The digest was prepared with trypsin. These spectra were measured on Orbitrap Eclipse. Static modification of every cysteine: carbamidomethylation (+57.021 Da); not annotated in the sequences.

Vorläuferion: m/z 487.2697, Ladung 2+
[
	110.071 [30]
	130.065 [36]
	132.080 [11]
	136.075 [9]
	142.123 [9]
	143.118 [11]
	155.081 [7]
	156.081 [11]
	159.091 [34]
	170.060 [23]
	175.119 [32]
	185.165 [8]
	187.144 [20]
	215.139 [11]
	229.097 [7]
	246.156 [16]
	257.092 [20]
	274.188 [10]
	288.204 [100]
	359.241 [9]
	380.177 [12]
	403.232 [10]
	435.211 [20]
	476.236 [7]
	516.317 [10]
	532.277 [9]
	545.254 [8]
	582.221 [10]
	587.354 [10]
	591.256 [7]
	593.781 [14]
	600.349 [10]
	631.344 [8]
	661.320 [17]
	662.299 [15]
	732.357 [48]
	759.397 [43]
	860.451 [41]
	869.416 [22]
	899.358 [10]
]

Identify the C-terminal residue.
Arginine, symbol R.

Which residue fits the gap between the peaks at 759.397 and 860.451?
The peaks are 101.054 apart, matching threonine (T) with residue mass 101.048.

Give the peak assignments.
[(175.119, "y1"), (246.156, "y2"), (359.241, "y3"), (587.354, "y5"), (759.397, "y7"), (860.451, "y8"), (215.139, "b2"), (187.144, "a2")]

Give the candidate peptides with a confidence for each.
ITGDIDLAR (99%)
Probably co-isolated: WSPGYHAEEDLR (3+, m/z 487.23): y2 288.204, y3 403.232, y4 532.277, b5 591.256, y5 661.320, y6 732.357, y7 869.416